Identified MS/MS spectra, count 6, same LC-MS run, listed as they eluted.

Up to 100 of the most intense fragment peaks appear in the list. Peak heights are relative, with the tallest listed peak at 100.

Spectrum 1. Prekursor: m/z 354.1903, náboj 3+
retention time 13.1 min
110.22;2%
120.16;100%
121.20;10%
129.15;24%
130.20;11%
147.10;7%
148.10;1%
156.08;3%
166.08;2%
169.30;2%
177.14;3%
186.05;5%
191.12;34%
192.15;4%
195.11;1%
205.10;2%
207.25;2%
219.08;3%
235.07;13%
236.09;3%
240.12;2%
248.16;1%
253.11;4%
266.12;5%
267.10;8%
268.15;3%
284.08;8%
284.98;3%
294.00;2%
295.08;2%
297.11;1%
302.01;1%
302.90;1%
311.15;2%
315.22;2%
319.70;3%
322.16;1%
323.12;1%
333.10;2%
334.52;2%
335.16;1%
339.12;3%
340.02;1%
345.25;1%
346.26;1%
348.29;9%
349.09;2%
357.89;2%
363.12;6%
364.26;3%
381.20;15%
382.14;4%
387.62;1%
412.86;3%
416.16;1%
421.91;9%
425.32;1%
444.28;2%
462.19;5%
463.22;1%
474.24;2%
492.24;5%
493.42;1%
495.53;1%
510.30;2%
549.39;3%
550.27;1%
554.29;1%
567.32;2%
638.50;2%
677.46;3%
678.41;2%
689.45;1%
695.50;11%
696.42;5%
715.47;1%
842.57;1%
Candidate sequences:
1. AFFGKEPHK	99%
Monoisotopic mass: 1059.5502 Da | Precursor mass error: -1.0 ppm | Share of listed intensity explained: 59% | Source protein: Chaperone protein DnaK (dnaK, A9W6R7) | Order not fixed by the main ion series: A1-F2, K5-E6
Interpreted peaks:
120.16 imm F
191.12 a2
129.15 y1-H2O
381.20 y3
695.50 y6
421.91 y7²⁺
267.10 y2-NH3 or b5-H2O²⁺
284.08 y2
147.10 y1
696.42 y6+i
266.12 y2-H2O
382.14 y3+i
319.70 y5²⁺
219.08 b2
638.50 y5

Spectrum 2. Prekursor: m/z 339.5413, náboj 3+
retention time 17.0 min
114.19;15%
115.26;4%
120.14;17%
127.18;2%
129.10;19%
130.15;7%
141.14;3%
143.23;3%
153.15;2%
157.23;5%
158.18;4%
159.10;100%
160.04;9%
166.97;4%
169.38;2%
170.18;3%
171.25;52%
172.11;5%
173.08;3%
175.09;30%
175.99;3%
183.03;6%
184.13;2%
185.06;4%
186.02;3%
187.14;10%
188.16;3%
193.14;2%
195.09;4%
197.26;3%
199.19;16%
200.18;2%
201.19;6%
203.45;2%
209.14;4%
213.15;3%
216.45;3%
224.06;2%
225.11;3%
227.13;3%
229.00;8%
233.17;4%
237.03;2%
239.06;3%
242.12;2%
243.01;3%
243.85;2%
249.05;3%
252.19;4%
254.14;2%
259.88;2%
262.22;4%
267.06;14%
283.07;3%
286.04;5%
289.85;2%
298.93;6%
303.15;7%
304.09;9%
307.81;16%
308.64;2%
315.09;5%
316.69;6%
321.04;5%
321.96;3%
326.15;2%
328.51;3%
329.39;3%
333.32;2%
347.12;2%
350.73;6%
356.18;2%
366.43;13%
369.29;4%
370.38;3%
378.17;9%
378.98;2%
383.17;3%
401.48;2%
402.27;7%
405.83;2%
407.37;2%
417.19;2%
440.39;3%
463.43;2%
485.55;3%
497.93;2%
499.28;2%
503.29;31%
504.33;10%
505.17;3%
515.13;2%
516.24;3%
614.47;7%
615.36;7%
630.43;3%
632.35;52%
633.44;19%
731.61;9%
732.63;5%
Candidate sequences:
1. SVVVETVKR	99%
Monoisotopic mass: 1015.6026 Da | Precursor mass error: -0.5 ppm | Share of listed intensity explained: 37% | Source protein: Translation initiation factor IF-2 (infB, A0A2N9AQR3) | Order not fixed by the main ion series: S1-V2, V7-K8
Interpreted peaks:
159.10 a2
632.35 y5
503.29 y4
175.09 y1
633.44 y5+i
366.43 y6²⁺
187.14 b2
504.33 y4+i
402.27 y3

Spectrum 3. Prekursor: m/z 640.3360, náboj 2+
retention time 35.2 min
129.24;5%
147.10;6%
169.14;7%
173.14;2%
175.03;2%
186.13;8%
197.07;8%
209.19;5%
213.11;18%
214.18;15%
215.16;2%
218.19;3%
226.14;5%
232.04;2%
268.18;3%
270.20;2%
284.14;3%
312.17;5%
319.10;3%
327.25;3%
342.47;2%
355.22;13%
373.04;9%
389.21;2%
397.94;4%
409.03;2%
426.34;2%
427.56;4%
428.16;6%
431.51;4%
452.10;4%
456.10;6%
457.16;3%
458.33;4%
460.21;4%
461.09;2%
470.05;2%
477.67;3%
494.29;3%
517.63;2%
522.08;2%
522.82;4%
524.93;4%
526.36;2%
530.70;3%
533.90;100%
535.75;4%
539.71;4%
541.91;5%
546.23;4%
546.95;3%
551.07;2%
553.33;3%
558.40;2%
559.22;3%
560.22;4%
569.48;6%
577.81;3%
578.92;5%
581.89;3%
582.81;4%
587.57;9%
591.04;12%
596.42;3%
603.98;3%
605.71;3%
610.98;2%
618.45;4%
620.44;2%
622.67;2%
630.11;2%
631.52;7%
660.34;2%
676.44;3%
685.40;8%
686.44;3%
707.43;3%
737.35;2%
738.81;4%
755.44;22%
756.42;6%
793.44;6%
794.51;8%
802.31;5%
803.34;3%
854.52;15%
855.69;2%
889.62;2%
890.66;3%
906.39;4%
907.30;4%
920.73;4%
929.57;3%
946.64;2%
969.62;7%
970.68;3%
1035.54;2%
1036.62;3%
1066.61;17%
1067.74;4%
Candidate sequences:
1. VNPDVDALTHAK	99%
Monoisotopic mass: 1278.6568 Da | Precursor mass error: +0.5 ppm | Share of listed intensity explained: 44% | Source protein: Diaminopimelate decarboxylase (lysA, A0A1S1NZ40) | Order not fixed by the main ion series: D6-A7, L8-T9
Interpreted peaks:
533.90 y10²⁺
755.44 y7
1066.61 y10
214.18 b2
854.52 y8
355.22 y3
591.04 y11²⁺
197.07 b2-NH3
186.13 a2
969.62 y9
756.42 y7+i
147.10 y1
569.48 y5
1067.74 y10+i
970.68 y9+i
218.19 y2
855.69 y8+i
426.34 b4

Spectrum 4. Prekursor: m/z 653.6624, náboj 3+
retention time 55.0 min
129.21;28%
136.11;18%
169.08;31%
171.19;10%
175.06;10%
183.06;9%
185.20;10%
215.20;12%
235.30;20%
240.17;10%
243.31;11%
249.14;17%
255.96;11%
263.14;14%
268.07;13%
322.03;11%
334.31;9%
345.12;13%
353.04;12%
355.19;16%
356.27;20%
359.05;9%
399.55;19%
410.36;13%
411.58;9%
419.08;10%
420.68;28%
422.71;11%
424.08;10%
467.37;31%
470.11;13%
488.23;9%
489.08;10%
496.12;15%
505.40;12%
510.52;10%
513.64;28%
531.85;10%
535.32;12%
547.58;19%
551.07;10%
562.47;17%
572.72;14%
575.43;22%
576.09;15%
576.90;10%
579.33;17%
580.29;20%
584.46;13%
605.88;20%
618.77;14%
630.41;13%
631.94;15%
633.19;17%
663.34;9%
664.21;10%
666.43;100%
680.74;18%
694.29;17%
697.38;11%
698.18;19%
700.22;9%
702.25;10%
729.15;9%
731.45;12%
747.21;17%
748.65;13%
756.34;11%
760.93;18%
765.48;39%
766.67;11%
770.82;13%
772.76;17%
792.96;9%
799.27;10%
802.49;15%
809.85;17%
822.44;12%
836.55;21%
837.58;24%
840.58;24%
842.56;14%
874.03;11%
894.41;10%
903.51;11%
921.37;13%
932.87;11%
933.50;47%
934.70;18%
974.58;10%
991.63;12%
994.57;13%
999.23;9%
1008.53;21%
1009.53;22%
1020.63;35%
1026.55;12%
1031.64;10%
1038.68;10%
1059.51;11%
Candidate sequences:
1. QSHPNFEVSPAVSAYVAR	99%
Monoisotopic mass: 1957.9646 Da | Precursor mass error: +0.4 ppm | Share of listed intensity explained: 24% | Source protein: Chromosomal replication initiator protein DnaA (dnaA, A0AAX3WHE8) | Order not fixed by the main ion series: Q1-F6, E7-V8, A14-R18
Interpreted peaks:
666.43 y6
933.50 y9
765.48 y7
1020.63 y10
467.37 y9²⁺
836.55 y8
356.27 b6²⁺
136.11 imm Y
579.33 y5
562.47 b10²⁺
1026.55 b9
822.44 b7-H2O
766.67 y7+i

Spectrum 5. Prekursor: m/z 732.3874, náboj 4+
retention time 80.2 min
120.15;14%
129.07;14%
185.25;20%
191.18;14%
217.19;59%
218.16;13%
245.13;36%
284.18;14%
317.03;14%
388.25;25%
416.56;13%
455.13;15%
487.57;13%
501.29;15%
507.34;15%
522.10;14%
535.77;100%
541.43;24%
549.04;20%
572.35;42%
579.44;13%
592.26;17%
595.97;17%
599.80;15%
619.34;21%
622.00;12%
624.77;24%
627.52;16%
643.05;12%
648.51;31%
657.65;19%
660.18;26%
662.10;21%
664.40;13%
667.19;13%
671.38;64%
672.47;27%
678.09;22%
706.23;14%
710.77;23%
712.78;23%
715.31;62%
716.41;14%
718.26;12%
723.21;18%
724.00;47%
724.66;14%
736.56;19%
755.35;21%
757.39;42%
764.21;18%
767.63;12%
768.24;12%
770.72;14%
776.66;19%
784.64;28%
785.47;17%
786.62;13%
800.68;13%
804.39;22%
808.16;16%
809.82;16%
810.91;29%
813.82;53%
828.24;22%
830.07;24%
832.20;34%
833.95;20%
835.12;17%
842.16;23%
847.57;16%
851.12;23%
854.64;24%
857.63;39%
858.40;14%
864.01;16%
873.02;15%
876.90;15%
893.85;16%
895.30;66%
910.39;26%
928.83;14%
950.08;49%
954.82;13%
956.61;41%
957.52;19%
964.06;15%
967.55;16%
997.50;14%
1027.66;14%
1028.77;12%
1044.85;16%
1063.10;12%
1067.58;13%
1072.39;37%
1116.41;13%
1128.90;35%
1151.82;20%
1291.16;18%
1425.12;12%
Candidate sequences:
1. MLLMHANNREDVKEAFAGDIVALAGLK	99%
Monoisotopic mass: 2925.5205 Da | Precursor mass error: +0.0 ppm | Share of listed intensity explained: 29% | Source protein: Elongation factor G (fusA, A9W4P8) | Order not fixed by the main ion series: M1-L2, L3-M4, H5-R9, E10-A15, G18-D19, A24-K27
Interpreted peaks:
671.38 y7
715.31 b19³⁺
217.19 a2
813.82 y23³⁺
572.35 y6
956.61 y10
1072.39 b19²⁺
245.13 b2
1128.90 b20²⁺
784.64 y8
672.47 y7+i
388.25 y4
541.43 b9²⁺
957.52 y10+i
785.47 y8+i
501.29 y5
876.90 b15²⁺
1027.66 y11
129.07 y1-H2O
120.15 imm F
1063.10 b19-H2O²⁺

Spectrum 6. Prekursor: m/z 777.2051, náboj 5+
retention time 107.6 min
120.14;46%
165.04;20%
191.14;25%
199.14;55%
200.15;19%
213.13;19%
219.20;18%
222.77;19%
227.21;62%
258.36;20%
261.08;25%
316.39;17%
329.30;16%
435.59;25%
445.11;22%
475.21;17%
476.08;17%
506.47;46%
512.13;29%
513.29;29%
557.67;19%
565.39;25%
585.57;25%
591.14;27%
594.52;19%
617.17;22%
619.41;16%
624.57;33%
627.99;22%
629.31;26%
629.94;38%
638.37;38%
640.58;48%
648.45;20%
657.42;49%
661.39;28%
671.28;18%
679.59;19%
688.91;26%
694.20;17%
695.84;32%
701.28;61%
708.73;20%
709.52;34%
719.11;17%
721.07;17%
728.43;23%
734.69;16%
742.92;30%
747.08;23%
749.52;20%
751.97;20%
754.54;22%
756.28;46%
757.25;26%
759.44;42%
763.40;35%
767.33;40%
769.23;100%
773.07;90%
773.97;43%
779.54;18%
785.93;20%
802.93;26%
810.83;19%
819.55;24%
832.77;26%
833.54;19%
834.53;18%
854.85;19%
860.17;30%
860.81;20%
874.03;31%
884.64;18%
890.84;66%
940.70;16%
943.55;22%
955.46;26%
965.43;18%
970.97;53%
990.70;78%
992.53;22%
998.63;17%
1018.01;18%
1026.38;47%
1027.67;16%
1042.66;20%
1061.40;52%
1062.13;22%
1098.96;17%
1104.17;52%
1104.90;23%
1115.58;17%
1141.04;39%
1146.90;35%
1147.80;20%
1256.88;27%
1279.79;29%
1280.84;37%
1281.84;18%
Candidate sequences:
1. LLFAQEGTLMERVEDVAAEFDTHPAIHEILAFIR	99%
Monoisotopic mass: 3880.9822 Da | Precursor mass error: +1.8 ppm | Share of listed intensity explained: 23% | Source protein: Acyl-[acyl-carrier-protein]--UDP-N-acetylglucosamine O-acyltransferase (lpxA, A0A2N9AIM4) | Order not fixed by the main ion series: F3-A4, E6-G7, T8-L9, M10-V16, A18-H23, P24-I26, H27-I29, A31-R34
Interpreted peaks:
990.70 y17²⁺
227.21 b2
199.14 a2
970.97 y25³⁺
1104.17 y29³⁺
640.58 y11²⁺
1026.38 y18²⁺
506.47 y4
120.14 imm F
759.44 b7
1146.90 y30³⁺
1279.79 y11
955.46 b9-H2O or y16²⁺
445.11 b4
998.63 y8
619.41 y5

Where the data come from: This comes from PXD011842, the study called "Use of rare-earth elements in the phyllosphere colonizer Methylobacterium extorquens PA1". The specimen is from Methylorubrum extorquens PA1. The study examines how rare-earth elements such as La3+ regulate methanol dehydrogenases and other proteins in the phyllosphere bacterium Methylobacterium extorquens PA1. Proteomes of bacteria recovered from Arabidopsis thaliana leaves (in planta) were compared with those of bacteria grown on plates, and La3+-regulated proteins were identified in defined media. Conditions of this sample: strain: PA1; material: bacterial cells. Digested with trypsin. Precursors were fragmented using HCD; instrument: Orbitrap Fusion. Fragment tolerance: 0.5 m/z.